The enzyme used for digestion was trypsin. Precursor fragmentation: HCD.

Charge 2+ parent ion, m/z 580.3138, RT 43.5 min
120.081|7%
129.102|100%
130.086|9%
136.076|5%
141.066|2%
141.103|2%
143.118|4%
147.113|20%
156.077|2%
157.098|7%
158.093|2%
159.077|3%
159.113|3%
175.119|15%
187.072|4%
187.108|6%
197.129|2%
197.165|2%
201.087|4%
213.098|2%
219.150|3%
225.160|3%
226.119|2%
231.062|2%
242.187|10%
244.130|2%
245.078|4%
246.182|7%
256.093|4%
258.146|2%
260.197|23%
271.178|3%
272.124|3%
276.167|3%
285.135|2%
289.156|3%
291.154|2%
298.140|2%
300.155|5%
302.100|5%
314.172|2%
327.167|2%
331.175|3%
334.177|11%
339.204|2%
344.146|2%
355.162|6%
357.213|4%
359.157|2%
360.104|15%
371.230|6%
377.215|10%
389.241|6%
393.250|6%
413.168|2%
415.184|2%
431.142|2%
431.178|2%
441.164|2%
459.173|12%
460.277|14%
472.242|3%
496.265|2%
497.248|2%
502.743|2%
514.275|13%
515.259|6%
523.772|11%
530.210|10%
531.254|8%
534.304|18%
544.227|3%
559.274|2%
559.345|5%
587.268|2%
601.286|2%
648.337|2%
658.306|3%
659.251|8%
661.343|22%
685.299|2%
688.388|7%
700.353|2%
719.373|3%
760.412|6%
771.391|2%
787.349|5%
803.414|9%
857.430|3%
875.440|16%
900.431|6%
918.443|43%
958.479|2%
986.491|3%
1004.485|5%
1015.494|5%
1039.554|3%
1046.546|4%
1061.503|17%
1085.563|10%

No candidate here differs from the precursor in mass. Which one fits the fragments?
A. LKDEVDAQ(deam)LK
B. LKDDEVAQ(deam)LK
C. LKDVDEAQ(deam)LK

B fits best.

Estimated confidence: very strong, 99%
Explained peaks:
y1-H2O	129.102
y1-NH3	130.086
y1	147.113
b2-NH3	225.160
b2	242.187
y2	260.197
internal EVA	300.155
internal AQ(deam)L	314.172
b3-H2O	339.204
internal DEV	344.146
b3	357.213
internal KDD	359.157
internal DDE	360.104
y3-H2O	371.230
y3	389.241
internal DEVA	415.184
internal DDEV	459.173
y4	460.277
b4	472.242
y9-NH3++	515.259
y9++	523.772
y5	559.345
b5	601.286
y6	688.388
b6	700.353
b7	771.391
y7	803.414
b8	900.431
y8	918.443
y9	1046.546